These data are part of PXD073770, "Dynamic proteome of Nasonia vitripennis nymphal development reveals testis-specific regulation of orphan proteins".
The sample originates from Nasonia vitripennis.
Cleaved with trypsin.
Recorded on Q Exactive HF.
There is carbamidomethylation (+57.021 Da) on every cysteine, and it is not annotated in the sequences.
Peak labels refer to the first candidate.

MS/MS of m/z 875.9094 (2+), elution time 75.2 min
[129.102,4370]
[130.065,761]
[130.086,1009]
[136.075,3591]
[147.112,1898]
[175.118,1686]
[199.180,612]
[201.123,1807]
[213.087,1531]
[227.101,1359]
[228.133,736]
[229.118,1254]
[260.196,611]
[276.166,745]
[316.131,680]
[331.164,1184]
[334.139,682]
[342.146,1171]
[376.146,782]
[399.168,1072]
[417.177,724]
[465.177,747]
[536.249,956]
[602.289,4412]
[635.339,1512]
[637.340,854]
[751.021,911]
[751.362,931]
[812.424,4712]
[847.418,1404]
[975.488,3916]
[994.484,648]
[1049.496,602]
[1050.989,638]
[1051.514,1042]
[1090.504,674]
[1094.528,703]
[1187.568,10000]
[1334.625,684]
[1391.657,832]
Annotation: y1 +R (175.118); y5 (602.289); y7 +PI (812.424); y8 +Y (975.488); y9 +D (1090.504); y10 +P (1187.568); y11 +F (1334.625); y12 +G (1391.657); b2 +EV (229.118); b4 +MG (417.177); b3-H2O (342.146); b4-H2O (399.168); a2 (201.123); internal PD (213.087); internal PE (227.101); internal PDY (376.146); Y immonium (136.075)
Putative IDs:
  EVMGFPDYPIPENSR | confident
Modifications: none
Elemental formula: C78H115N19O25S
Calculated mass: 1749.8032 Da
Error: +0.6 ppm
Bonds covered: 9 of 14
Measured neutral mass: 1749.804 Da
Order taken from the database: E1-V2, P9-I10, P11-S14